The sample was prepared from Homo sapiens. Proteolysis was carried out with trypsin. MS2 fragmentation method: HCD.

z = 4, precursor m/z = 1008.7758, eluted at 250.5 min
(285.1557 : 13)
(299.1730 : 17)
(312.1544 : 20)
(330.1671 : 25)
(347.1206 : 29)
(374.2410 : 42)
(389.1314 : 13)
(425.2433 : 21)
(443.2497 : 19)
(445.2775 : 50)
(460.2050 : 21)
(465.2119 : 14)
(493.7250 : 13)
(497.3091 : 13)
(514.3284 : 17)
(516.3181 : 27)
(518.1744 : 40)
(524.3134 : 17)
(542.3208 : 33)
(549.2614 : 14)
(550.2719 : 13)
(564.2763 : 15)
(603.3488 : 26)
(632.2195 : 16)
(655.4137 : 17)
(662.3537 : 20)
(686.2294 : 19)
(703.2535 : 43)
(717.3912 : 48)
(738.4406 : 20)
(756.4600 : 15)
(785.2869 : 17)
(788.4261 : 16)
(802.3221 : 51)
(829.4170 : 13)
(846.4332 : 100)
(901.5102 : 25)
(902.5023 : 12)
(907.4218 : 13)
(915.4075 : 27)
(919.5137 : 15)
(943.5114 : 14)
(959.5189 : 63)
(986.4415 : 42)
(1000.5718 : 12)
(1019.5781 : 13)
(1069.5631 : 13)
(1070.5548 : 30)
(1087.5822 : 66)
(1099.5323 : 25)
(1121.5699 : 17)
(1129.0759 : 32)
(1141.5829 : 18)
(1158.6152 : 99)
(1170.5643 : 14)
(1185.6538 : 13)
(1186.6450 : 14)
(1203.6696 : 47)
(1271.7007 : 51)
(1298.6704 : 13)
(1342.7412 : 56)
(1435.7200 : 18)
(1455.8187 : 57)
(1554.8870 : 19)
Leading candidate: LESLVLTYVNAISSGDLPC[+57.0215]MENAVLALAQIENSAAVQK (99%)
Calculated mass: 4031.0595 Da; Precursor error: +3.6 ppm; Intensity explained: 75%; Organism: Homo sapiens
Marked peaks: 285.1557: VNA internal, 299.1730: NAI internal, 312.1544: b(3)-H2O, 330.1671: b(3), 347.1206: SSGD internal, 374.2410: y(3), 389.1314: PC[+57.0215]M internal, 425.2433: b(4)-H2O, 443.2497: b(4), 445.2775: y(4), 514.3284: a(5), 516.3181: y(5), 518.1744: PC[+57.0215]ME internal, 524.3134: b(5)-H2O, 542.3208: b(5), 603.3488: y(6), 632.2195: PC[+57.0215]MEN internal, 655.4137: b(6), 703.2535: PC[+57.0215]MENA internal, 717.3912: y(7), 738.4406: b(7)-H2O, 756.4600: b(7), 829.4170: y(8)-NH3, 846.4332: y(8), 901.5102: b(8)-H2O, 919.5137: b(8), 959.5189: y(9), 1000.5718: b(9)-H2O, 1069.5631: y(10)-H2O, 1070.5548: y(10)-NH3, 1087.5822: y(10), 1129.0759: y(21)²⁺, 1141.5829: y(11)-NH3, 1158.6152: y(11), 1185.6538: b(11)-H2O, 1186.6450: b(11)-NH3, 1203.6696: b(11), 1271.7007: y(12), 1342.7412: y(13), 1455.8187: y(14), 1554.8870: y(15)